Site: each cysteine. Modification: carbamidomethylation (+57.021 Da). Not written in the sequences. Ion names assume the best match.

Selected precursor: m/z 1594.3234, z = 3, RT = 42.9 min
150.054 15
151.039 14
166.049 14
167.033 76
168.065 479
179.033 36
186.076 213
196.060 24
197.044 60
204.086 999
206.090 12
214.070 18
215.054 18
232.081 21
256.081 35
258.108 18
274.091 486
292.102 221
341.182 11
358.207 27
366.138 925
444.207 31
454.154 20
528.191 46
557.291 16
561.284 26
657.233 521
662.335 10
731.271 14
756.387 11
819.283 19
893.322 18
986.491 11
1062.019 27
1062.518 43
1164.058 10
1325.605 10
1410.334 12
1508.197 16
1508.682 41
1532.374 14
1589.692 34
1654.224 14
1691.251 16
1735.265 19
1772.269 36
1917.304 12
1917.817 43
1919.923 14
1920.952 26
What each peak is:
358.207,y3 +PNK
444.207,b4
557.291,b5 +I
756.387,b7 +QA
341.182,y3-NH3
986.491,b9-H2O
168.065,oxonium HexNAc-2H2O
186.076,oxonium HexNAc-H2O
204.086,oxonium HexNAc
274.091,oxonium NeuAc-H2O
292.102,oxonium NeuAc
366.138,oxonium HexHexNAc
528.191,oxonium Hex2HexNAc
657.233,oxonium HexHexNAcNeuAc
1062.019,Y1²⁺
1325.605,Y4²⁺
1919.923,Y0
258.108,int(QE)
1062.518,Y1²⁺ isotope
Assignment: SVQEIQATFFYFTPN(+2861.00)K, 0.90
Modified residues: an N-glycan of composition HexNAc5Hex6NeuAc3 on N15
Chemical formula: C200H306N28O105
Monoisotopic mass: 4779.9466 Da
Precursor error: +0.4 ppm
Bond coverage: 4 of 15
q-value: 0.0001
Measured neutral mass: 4779.948 Da

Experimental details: Experimental condition: material: plasma. The proteins underwent trypsin digestion. How were the ions fragmented? By HCD.